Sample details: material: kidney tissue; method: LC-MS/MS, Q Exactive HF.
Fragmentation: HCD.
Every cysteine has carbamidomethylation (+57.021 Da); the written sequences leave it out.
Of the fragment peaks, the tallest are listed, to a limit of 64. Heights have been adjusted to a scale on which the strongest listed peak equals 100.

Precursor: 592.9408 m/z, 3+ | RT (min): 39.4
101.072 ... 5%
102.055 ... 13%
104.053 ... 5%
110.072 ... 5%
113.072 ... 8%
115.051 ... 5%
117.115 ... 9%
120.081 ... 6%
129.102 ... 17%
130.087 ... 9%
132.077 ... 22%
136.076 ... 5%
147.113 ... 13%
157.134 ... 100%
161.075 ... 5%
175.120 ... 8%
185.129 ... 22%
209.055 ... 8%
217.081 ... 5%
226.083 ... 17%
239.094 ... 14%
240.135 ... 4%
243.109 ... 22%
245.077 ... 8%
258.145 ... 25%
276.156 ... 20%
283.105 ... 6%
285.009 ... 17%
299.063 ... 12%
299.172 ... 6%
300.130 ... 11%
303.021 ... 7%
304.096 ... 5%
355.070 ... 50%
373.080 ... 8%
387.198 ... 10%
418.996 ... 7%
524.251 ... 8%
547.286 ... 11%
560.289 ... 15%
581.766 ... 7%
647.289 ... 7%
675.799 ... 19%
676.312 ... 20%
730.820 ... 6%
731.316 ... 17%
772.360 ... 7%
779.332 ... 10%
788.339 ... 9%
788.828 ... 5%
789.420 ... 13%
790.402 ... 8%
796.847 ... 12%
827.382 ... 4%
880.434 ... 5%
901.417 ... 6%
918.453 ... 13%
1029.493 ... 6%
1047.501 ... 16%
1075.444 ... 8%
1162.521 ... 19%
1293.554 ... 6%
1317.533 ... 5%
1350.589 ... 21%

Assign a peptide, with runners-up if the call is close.
AINQGMDEELERDEK
Confidence: very high, 99%

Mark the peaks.
a2 157.134
y2-H2O 258.145
int. NQ 243.109
b2 185.129
y11 1350.589
y2 276.156
y9 1162.521
y11²⁺ 675.799
y12-NH3²⁺ 731.316
y1-H2O 129.102
y8 1047.501
y7 918.453
y1 147.113
y6 789.420
immonium E 102.055
y13²⁺ 796.847
int. NQG 300.130
y4 547.286
y13-NH3²⁺ 788.339
y1-NH3 130.087
int. DE 245.077
y8²⁺ 524.251
y9²⁺ 581.766
y10²⁺ 647.289
b3 299.172
y8-H2O 1029.493
y12-H2O²⁺ 730.820
y7-NH3 901.417
y10 1293.554
immonium Q 101.072
int. DE-CO 217.081
int. GMD 304.096
immonium M 104.053

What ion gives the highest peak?
The ion a2 gives the peak at m/z 157.134; it corresponds to the first 2 residues (AI), charge 1+, minus CO.

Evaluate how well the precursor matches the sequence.
Compared with the calculated m/z (592.9405), the error amounts to +0.5 ppm.

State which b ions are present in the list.
b2 and b3.